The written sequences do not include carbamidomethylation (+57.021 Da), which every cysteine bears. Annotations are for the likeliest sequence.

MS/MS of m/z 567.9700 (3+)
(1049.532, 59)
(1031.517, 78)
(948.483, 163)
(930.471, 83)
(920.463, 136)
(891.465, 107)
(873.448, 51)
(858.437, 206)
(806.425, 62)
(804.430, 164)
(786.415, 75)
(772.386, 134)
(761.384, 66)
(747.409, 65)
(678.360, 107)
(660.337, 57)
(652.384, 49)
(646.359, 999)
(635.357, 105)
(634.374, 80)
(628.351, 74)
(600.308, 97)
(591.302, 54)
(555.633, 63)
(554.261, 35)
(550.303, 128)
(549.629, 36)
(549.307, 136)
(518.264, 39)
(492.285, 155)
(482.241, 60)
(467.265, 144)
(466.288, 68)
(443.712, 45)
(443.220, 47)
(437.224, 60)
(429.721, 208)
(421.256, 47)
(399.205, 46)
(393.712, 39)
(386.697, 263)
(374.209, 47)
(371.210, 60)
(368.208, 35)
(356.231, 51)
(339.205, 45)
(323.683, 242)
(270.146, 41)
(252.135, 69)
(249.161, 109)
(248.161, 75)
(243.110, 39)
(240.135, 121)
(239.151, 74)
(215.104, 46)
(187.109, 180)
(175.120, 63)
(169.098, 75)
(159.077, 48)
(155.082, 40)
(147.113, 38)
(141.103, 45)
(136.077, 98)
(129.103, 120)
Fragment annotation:
* 147.113 = y1
* 248.161 = y2
* 492.285 = y4
* 549.307 = y5
* 646.359 = y6
* 323.683 = y6(2+)
* 747.409 = y7
* 374.209 = y7(2+)
* 804.430 = y8
* 891.465 = y9
* 948.483 = y10
* 1049.532 = y11
* 129.103 = y1-18
* 628.351 = y6-18
* 786.415 = y8-18
* 393.712 = y8-18(2+)
* 873.448 = y9-18
* 930.471 = y10-18
* 1031.517 = y11-18
* 600.308 = y13-18(2+)
* 141.103 = AP-28 internal
* 155.082 = PG internal
* 159.077 = TG internal
* 169.098 = AP internal
* 240.135 = APA internal
* 252.135 = PGP internal
* 270.146 = PAT internal
* 399.205 = PGPF internal
Call: TRVGAPATGSGTPGPFTK - 99%
Calculated mass: 1700.8846 Da
Mass error: +2.1 ppm
Share of listed intensity explained: 52%
From protein: Chitotriosidase-1 (CHIT1, Q13231)
Measured neutral mass: 1700.888 Da
Stretches of unproven order: T1-A7, P15-F16

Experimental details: Taxon: Homo sapiens. Fragmentation by HCD.